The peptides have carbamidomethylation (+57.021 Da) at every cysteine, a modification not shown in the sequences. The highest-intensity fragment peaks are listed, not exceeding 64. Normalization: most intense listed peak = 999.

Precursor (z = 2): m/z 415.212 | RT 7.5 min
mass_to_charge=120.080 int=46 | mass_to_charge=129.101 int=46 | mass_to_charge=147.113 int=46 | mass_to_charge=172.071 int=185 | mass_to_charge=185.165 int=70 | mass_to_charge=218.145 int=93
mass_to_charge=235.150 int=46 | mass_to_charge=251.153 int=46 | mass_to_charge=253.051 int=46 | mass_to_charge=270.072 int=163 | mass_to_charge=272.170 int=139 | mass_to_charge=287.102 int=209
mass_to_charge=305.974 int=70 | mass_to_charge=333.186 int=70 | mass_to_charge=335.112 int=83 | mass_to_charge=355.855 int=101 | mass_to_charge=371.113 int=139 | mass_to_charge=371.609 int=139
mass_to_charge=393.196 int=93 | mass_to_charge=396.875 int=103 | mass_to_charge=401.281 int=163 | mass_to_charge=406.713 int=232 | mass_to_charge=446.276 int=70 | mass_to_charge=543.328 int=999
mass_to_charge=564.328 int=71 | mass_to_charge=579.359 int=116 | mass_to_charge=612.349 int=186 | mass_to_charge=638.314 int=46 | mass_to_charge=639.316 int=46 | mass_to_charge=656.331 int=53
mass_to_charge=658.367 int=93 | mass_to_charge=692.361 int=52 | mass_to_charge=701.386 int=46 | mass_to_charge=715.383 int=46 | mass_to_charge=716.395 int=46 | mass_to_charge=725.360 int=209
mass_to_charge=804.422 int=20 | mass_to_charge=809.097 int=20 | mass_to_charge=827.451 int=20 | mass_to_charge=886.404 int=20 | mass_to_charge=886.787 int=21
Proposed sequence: NGDPLGTR
Est. probability: 99%
Chemical formula: C33H56N12O13
Monoisotopic mass: 828.4090 Da
Cleavages seen: 5 of 7
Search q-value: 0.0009
Residues whose order the peaks leave open: G6-R8
Assigned peaks:
543.328	y5
287.102	b3
172.071	b2
270.072	b3-NH3
272.170	y5++
658.367	y6
333.186	y3
446.276	y4
715.383	y7

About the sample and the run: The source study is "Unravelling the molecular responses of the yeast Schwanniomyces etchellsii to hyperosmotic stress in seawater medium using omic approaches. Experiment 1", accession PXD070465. Sample details: organism: Schwanniomyces etchellsii; strain: CECT 11406; material: yeast cells. The proteins were cleaved with trypsin. Acquisition was done on TripleTOF 6600+.